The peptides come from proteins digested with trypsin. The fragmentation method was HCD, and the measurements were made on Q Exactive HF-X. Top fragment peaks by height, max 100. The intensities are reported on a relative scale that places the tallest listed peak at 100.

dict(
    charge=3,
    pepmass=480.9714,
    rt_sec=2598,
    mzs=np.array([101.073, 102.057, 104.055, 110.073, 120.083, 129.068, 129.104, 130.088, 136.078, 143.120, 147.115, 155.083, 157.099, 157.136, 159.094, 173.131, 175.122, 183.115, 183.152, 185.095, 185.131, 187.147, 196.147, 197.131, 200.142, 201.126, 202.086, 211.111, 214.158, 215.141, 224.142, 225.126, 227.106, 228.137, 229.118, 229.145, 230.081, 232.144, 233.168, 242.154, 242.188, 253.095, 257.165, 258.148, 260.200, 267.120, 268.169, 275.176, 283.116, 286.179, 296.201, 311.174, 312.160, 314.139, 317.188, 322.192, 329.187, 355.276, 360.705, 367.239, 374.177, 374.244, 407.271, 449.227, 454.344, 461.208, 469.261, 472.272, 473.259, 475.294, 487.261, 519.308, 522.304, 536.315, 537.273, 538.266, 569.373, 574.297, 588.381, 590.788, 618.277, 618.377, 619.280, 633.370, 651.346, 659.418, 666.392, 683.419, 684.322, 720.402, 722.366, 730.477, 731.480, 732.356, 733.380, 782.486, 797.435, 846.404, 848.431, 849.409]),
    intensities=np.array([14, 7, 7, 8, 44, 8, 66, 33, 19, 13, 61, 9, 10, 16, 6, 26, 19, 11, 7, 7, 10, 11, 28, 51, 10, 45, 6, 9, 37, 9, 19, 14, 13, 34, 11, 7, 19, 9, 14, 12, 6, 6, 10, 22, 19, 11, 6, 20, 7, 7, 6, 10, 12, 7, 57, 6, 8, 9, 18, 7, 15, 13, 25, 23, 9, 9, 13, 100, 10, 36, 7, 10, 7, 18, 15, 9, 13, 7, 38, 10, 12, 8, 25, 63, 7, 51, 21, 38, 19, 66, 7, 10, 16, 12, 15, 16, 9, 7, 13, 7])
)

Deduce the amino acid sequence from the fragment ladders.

With a charge of 3+, the precursor at m/z 480.9714 amounts to 1439.892 Da as a neutral molecule.

y series from the C-terminal end, starting value H2O + H+ (19.018):
y1 147.115: +128.097 = K
y2 275.176: +128.061 = Q
y3 374.244: +99.068 = V
y4 475.294: +101.050 = T
y5 588.381: +113.087 = L/I
y6 659.418: +71.037 = A
From the end of the y ladder to the whole peptide (MH+): 781.48 = residues not identified by this step

From the N-terminus, the b series, with one proton (1.007) as its origin:
b2 242.188: +241.181 = possibly K + L/I (order not shown)
b3 355.276: +113.088 = L/I
b4 454.344: +99.068 = V
b5 569.373: +115.029 = D
b6 683.419: +114.046 = N
b7 782.486: +99.067 = V

Result: [241.181 Da]LVDNVALTVQK, incomplete where a mass is shown. Any L could be I.

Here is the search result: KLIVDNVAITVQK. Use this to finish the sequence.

241.181: KL, 241.179 by calculation
The whole peptide comes to 1439.871 Da, against 1439.892 measured.

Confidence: 99%
Peaks accounted for: 147.115 (y1) | 275.176 (y2) | 374.244 (y3) | 475.294 (y4) | 588.381 (y5) | 659.418 (y6) | 242.188 (b2) | 355.276 (b3) | 454.344 (b4) | 569.373 (b5) | 683.419 (b6) | 782.486 (b7) | 129.104 (y1-H2O) | 130.088 (y1-NH3) | 257.165 (y2-H2O) | 258.148 (y2-NH3) | 229.145 (y4-H2O^2) | 286.179 (y5-NH3^2) | 666.392 (b6-NH3) | 311.174 (int. TVQ-H2O) | 329.187 (int. TVQ) | 101.073 (Imm-Q)